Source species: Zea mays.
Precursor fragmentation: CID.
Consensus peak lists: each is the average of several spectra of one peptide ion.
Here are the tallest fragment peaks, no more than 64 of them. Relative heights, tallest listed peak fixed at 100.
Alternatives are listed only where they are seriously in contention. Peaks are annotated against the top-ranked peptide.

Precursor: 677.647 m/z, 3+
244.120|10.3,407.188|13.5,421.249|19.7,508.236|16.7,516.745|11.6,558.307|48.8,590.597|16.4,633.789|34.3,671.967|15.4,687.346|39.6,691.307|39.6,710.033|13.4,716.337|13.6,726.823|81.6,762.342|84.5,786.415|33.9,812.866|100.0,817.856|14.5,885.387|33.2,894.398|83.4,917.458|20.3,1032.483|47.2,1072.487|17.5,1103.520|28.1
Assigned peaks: 421.249 is y3 +FVR, 558.307 is y4 +H, 687.346 is y5 +E, 786.415 is y6 +V, 917.458 is y7 +M, 1032.483 is y8 +D, 516.745 is y8^2, 1103.520 is y9 +A, 633.789 is y10^2 +Y, 691.307 is y11^2 +D, 726.823 is y12^2 +A, 762.342 is y13^2 +A, 812.866 is y14^2 +T, 894.398 is y15^2 +Y, 407.188 is b4, 508.236 is b5 +T, 885.387 is y15-18^2, 671.967 is parent-17^3
Best candidate: SGVYTAADYADMVEHFVR
Chance of being right: 99%
Calculated monoisotopic mass: 2029.9204 Da; Residues the ladder does not order: S1-V3, F16-R18